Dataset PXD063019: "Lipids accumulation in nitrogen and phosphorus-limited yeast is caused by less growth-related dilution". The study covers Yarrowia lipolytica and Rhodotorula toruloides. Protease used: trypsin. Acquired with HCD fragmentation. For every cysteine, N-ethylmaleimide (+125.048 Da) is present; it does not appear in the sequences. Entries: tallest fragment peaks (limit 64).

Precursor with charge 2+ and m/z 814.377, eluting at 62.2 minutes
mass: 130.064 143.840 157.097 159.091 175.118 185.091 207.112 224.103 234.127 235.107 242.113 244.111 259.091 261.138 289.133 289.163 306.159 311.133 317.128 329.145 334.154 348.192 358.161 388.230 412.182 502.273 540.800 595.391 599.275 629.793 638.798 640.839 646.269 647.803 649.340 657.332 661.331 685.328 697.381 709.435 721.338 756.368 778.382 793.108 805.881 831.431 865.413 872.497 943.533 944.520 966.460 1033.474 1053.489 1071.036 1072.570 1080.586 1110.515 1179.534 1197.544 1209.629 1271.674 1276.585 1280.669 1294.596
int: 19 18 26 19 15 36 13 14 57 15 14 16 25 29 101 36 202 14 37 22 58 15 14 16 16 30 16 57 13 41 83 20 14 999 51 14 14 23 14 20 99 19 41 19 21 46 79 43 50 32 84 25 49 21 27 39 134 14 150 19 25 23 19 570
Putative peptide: WFPSGSTSEFNVGGR (confidence 99%)
Mods: none
Formula: C73H102N20O23
Theoretical neutral mass: 1626.7427 Da
Explained intensity: 74%
Bonds covered: 13 of 14
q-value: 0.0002
Observed mass: 1626.739 Da
Explained peaks: 175.118 [y1] | 289.163 [y3] | 388.230 [y4] | 502.273 [y5] | 649.340 [y6] | 778.382 [y7] | 865.413 [y8] | 966.460 [y9] | 1053.489 [y10] | 1110.515 [y11] | 1197.544 [y12] | 599.275 [y12^2+] | 1294.596 [y13] | 647.803 [y13^2+] | 721.338 [y14^2+] | 334.154 [b2] | 1179.534 [y12-H2O] | 1276.585 [y13-H2O] | 638.798 [y13-H2O^2+] | 306.159 [a2] | 157.097 [int(VG)] | 185.091 [int(PS)] | 224.103 [int(PSG-H2O)] | 242.113 [int(PSG)] | 329.145 [int(PSGS)] | 159.091 [imm W]
Probable co-eluting peptide: EEVAQQLGIQEAWK, charge 2, m/z 814.92; its peaks: 259.091 [b2] | 358.161 [b3] | 661.331 [y5] | 831.431 [y7] | 944.520 [y8] | 1072.570 [y9] | 1271.674 [y11]